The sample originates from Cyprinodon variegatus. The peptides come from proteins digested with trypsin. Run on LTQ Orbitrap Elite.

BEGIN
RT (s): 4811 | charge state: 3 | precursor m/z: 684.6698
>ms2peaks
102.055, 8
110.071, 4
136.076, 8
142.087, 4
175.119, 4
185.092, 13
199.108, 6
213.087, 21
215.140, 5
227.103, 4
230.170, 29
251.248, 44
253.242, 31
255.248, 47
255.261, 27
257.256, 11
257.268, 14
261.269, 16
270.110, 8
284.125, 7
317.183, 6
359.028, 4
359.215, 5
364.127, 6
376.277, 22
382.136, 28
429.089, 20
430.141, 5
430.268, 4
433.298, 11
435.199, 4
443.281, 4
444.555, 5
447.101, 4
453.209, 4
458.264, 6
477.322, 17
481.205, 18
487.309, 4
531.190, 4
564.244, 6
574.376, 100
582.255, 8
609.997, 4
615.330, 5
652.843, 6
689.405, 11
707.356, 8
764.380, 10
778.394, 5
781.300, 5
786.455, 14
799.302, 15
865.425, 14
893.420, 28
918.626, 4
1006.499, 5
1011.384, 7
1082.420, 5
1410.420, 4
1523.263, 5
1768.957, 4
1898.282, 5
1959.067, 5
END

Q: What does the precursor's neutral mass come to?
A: Taking the proton mass 1.00728 off the m/z and then multiplying by 3 gives 2050.988 Da.

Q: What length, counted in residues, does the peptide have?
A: 17 amino acid residues.

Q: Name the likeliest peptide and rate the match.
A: EDHVTC(cam)GPDALAPDPTK(tmt) [near certain]

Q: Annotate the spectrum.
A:
- a1+, 102.055
- immonium H, 110.071
- intact tag, 230.170
- internal-GPD, 270.110
- internal-PDA, 284.125
- b3-H2O+, 364.127
- y1+, 376.277
- b3+, 382.136
- internal-C(cam)GPD, 430.141
- a4+, 453.209
- y2+, 477.322
- b4+, 481.205
- b5-H2O+, 564.244
- y3+, 574.376
- b5+, 582.255
- y4+, 689.405
- b7-H2O+, 781.300
- y5+, 786.455
- b7+, 799.302
- b9+, 1011.384
- b10+, 1082.420

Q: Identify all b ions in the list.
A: b3, b4, b5, b7, b9 and b10.